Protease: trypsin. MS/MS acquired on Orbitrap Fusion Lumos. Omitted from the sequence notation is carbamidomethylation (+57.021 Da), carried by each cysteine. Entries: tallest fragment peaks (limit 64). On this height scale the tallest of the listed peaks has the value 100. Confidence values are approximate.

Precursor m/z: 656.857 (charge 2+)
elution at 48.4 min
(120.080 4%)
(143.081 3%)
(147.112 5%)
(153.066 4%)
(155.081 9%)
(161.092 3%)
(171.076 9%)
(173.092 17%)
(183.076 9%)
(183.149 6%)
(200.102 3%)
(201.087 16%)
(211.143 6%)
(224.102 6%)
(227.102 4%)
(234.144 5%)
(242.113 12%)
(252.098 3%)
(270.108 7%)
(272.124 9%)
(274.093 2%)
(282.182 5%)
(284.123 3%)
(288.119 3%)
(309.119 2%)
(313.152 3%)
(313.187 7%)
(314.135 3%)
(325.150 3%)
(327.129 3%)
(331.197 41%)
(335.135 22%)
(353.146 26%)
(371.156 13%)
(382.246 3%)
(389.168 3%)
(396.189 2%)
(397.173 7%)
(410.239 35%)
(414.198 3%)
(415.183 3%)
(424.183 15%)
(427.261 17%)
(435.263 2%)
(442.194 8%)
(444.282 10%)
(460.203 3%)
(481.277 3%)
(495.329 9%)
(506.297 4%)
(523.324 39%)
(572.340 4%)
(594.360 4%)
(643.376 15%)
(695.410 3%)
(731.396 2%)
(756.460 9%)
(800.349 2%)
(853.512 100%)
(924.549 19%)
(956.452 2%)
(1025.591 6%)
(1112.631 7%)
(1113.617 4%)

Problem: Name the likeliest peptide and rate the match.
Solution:
1) EASTAPLAQIPSK - firm

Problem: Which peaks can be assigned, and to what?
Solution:
y1	147.112
y2	234.144
y3	331.197
y4	444.282
y5	572.340
y6	643.376
y7	756.460
y8	853.512
y8 2+	427.261
y9	924.549
y10	1025.591
y11	1112.631
b2	201.087
b3	288.119
b4	389.168
b5	460.203
y3-H2O	313.187
b2-H2O	183.076
b3-H2O	270.108
b4-H2O	371.156
b5-H2O	442.194
a2	173.092
PL-CO internal	183.149
AQ internal	200.102
PL internal	211.143
APL internal	282.182
PLAQ internal	410.239
PLAQI internal	523.324

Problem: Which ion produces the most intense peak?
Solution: For m/z 853.512, the assignment is y8: the last 8 residues (PLAQIPSK), charge 1+.